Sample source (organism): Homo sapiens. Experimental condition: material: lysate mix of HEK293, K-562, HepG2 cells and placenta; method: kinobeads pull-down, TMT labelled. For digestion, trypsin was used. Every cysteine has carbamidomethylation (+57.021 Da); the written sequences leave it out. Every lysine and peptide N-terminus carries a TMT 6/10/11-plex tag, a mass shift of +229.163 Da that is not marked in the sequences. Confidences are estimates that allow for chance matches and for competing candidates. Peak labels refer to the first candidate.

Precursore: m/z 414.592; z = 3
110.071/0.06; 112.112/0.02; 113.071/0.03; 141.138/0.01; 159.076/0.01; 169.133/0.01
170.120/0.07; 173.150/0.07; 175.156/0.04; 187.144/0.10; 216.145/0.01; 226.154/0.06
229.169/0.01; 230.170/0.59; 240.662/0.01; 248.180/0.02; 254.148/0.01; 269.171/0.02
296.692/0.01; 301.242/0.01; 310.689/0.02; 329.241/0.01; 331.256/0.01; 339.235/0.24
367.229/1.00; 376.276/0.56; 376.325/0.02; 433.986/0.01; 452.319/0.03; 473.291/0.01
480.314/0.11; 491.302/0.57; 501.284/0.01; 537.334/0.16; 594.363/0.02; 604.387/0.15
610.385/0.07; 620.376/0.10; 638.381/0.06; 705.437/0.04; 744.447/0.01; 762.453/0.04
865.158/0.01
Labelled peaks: 376.276 [y1] | 491.302 [y2] | 604.387 [y3] | 705.437 [y4] | 762.453 [y5] | 367.229 [b1] | 480.314 [b2] | 240.662 [b2²⁺] | 537.334 [b3] | 269.171 [b3²⁺] | 638.381 [b4] | 473.291 [y2-H2O] | 744.447 [y5-H2O] | 620.376 [b4-H2O] | 310.689 [b4-H2O²⁺] | 339.235 [a1] | 452.319 [a2] | 610.385 [a4] | 159.076 [int. GT] | 110.071 [Imm-H] | 230.170 [whole tag]
Plausible peptides:
  HIGTLDK (99%)
PTMs: only the fixed ones | Molecular formula: C50[13C]8H98N12[15N]2O15 | Bond coverage: 6 of 6 | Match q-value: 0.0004 | From protein: Proline-serine-threonine phosphatase-interacting protein 2 (PSTPIP2, Q9H939) | Residues: 194-200 | Protein's organism: Homo sapiens | Residues whose order the peaks leave open: none